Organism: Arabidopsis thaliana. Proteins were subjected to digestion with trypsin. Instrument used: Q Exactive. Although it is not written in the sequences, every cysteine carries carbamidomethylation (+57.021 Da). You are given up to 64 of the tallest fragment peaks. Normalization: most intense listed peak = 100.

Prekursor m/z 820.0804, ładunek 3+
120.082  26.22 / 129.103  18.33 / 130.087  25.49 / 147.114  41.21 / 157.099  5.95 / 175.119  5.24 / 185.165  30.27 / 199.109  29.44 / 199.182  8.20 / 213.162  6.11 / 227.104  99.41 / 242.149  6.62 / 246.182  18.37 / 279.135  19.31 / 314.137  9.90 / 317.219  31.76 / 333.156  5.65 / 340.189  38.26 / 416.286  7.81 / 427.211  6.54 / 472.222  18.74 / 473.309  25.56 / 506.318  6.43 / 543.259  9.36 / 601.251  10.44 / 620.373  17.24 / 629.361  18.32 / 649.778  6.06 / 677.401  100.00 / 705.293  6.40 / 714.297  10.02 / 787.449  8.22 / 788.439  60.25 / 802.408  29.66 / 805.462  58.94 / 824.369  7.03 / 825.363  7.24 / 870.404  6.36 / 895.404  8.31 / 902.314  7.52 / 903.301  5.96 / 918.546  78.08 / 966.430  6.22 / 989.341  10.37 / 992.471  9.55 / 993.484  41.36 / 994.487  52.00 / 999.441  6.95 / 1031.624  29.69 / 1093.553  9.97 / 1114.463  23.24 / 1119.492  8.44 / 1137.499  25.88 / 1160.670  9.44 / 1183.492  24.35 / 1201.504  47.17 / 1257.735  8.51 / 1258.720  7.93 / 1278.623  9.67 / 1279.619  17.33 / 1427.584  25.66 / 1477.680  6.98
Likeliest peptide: VLGVHM[+15.9949]CGEDSPEIIQGFGVAVK
Posterior probability: 99%
PTMs: oxidation on M6
Elemental formula: C107H172N28O34S2
Error: +6.6 ppm
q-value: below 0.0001
Order not shown by the fragments: V1-L2, G3-H5, M6-G8
Explained peaks:
677.401: y7
227.104: int. PE
918.546: y9
788.439: y8-NH3
805.462: y8
1201.504: b11
147.114: y1
340.189: int. PEI
317.219: y3
185.165: a2
1031.624: y10
199.109: int. PE-CO
120.082: imm F
1137.499: b11-CH4SO
1427.584: b13
473.309: y5
130.087: y1-NH3
1183.492: b11-H2O
1114.463: b10
246.182: y2
129.103: y1-H2O
629.361: y12^2
620.373: y6
601.251: b11^2
714.297: b13^2
314.137: int. SPE
1160.670: y11
1257.735: y12
416.286: y4
999.441: b9
242.149: int. IQ
506.318: b5
705.293: b13-H2O^2
870.404: b8
213.162: b2
649.778: b12^2
157.099: int. GV
333.156: int. QGF